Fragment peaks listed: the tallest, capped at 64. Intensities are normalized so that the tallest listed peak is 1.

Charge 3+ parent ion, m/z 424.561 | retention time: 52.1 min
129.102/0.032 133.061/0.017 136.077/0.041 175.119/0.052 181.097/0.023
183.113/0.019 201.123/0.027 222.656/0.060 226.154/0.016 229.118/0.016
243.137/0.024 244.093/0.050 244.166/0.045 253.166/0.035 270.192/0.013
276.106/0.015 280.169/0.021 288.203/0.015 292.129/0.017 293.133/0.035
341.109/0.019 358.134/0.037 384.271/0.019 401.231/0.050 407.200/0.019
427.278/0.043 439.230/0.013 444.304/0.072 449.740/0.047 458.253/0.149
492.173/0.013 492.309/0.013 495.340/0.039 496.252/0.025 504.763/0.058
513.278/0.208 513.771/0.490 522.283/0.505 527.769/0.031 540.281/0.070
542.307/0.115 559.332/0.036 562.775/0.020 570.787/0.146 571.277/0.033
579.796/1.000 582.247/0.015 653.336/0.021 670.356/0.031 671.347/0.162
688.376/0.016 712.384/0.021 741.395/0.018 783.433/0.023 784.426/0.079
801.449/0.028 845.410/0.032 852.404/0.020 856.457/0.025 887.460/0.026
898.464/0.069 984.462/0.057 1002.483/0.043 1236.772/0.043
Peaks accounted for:
- 175.119: y1
- 201.123: a2
- 222.656: y3²⁺
- 229.118: b2
- 244.093: internal-DQ
- 270.192: internal-LR
- 280.169: y4²⁺
- 358.134: internal-DQN
- 401.231: y6²⁺
- 427.278: y3-NH3
- 444.304: y3
- 449.740: y7-NH3²⁺
- 458.253: y7²⁺
- 513.278: y8-H2O²⁺
- 513.771: y8-NH3²⁺
- 522.283: y8²⁺
- 540.281: b9-H2O²⁺
- 542.307: y4-NH3
- 559.332: y4
- 570.787: y9-H2O²⁺
- 571.277: y9-NH3²⁺
- 579.796: y9²⁺
- 670.356: y5-H2O
- 671.347: y5-NH3
- 688.376: y5
- 784.426: y6-NH3
- 801.449: y6
- 898.464: y7-NH3
Matches:
1. IDQNLEDLRR 0.99
Mods: none; Molecular formula: C52H90N18O19; Calculated monoisotopic mass: 1270.6630 Da; Share of listed intensity explained: 79%; Bonds covered: 8 of 9; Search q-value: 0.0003; Organism: Mus musculus

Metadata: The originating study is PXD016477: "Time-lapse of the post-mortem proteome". Organism of origin: Mus musculus. Sample conditions: strain: CBB6F1; material: mandible (dentary); genotype: wild type; treatment: post-mortem at 21 °C; time: 24 h post-mortem. Proteolysis: trypsin. The mass spectrometer was Q Exactive.